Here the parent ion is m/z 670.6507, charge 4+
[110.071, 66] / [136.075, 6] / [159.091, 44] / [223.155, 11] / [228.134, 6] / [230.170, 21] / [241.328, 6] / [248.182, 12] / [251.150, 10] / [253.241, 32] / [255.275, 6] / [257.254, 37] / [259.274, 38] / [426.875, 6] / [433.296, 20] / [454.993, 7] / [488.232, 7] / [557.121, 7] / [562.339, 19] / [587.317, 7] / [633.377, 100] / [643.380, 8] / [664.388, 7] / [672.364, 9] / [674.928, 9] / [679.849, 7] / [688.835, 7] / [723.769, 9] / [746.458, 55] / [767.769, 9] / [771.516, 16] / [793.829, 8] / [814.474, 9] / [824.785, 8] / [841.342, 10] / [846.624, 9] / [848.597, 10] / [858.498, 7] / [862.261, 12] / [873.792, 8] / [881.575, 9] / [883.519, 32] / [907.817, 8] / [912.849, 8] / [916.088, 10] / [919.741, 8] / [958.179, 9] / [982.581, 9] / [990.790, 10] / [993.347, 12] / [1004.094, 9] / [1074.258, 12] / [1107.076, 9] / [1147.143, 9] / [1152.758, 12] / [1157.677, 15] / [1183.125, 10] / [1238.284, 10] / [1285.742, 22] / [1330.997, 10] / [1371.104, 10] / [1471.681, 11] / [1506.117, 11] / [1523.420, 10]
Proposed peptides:
1) (tmt)-NK(tmt)EEVVQWIIVHIAEGK(tmt) | almost certain
Chemical formula: C115[13C]12H206N27[15N]3O32 | Precursor mass error: +0.3 ppm | Intensity explained: 46% | Bond coverage: 8 of 16 | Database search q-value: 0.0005 | From protein: DEP domain-containing protein (MGAL_10B033962, A0A8B6E0F9) | Residues: 478-494 | Neutral mass: 2678.574 Da
Peak annotations: y2 +GK(tmt) = 433.296 | y3 +E = 562.339 | y4 +A = 633.377 | y5 +I = 746.458 | y6 +H = 883.519 | y7 +V = 982.581 | b6 = 1157.677 | b7 +Q = 1285.742 | b7++ = 643.380 | int HI-CO = 223.155 | int VQ = 228.134 | int HI = 251.150 | imm H = 110.071 | imm W = 159.091 | whole tag = 230.170

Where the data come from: Source organism: Mytilus galloprovincialis. Experimental condition: run type: fraction series; material: gills; mixed conditions: control, solvent control (acetone) and TDCPP 10 µg/L at 7 and 28 days; extract: high pH reversed-phase peptide fraction; fraction: fraction 8. Proteolytic enzyme: trypsin. Mass spectrometer used: LTQ Orbitrap Elite.